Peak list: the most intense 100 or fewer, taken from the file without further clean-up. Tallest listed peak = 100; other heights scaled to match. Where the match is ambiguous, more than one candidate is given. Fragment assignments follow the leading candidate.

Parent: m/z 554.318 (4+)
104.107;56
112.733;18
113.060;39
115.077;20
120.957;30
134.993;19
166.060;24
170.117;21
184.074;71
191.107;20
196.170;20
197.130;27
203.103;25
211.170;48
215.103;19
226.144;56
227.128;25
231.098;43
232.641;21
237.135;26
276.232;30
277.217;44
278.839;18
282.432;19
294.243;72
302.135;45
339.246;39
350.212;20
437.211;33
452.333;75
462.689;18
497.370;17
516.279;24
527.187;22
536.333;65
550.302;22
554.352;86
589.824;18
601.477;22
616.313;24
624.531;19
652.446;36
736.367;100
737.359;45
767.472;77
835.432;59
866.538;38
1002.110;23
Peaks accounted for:
b2: 237.135
int TEA: 302.135
y3: 339.246
b4: 437.211
y4: 452.333
b10-H2O²⁺: 516.279
b5: 550.302
b12-H2O²⁺: 616.313
y6: 652.446
b7: 736.367
y7: 767.472
b8: 835.432
y8: 866.538
Rank 1: VHAELADVLTEAVVDSILAIK[Label:13C(6)15N(2)]
Confidence in the match: almost certain, 99%
Alternatives: none in contention
PTMs: a heavy SILAC label on K21
Elemental formula: C93[13C]6H168N22[15N]2O32
Monoisotopic mass: 2213.2398 Da
Matched intensity: 34%
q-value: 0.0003
Protein's organism: Homo sapiens

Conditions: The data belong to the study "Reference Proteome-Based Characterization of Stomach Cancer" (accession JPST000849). The biological material was derived from Homo sapiens. Recorded for this sample: strain: SNU-1; material: cells; health: stomach cancer; fraction: fraction 7. The digestion used trypsin. Instrument: Q Exactive; fragmentation: HCD.